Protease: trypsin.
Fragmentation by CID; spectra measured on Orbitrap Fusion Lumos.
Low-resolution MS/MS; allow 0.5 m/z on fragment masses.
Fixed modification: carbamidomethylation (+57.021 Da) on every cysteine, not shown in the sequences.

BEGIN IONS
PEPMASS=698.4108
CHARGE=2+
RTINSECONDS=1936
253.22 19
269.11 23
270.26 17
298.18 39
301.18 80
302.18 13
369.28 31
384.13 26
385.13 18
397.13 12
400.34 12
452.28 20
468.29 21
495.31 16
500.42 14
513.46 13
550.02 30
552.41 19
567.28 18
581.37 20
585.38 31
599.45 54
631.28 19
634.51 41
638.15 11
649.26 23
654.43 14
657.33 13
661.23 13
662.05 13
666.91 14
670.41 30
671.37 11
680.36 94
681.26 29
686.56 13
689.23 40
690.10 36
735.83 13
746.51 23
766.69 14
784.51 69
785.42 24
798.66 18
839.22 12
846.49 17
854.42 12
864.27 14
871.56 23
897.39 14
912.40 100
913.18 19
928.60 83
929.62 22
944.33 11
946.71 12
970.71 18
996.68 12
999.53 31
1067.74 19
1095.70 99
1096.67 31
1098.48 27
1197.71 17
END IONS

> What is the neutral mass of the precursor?
1394.807 Da, where the mass equals 2 times (m/z − 1.00728).

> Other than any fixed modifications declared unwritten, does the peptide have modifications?
Modifications to report: none.

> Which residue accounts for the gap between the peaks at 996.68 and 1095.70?
Here the gap is 99.02, a match for valine (V) with its residue mass of 99.07.

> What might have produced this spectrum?
VVVVAGSPMRVPGK
Confidence: high
Alternative assignments: n/a

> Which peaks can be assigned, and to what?
298.18 -> b(3), 301.18 -> y(3), 369.28 -> a(4), 400.34 -> y(4), 468.29 -> b(5), 500.42 -> y(10)²⁺, 550.02 -> y(11)²⁺, 599.45 -> y(12)²⁺, 670.41 -> y(6)-NH3, 671.37 -> y(6)-NH3+i, 689.23 -> precursor-H2O²⁺, 784.51 -> y(7), 785.42 -> y(7)+i, 871.56 -> y(8), 928.60 -> y(9), 929.62 -> y(9)+i, 996.68 -> b(10), 999.53 -> y(10), 1095.70 -> b(11), 1096.67 -> b(11)+i, 1098.48 -> y(11), 1197.71 -> y(12)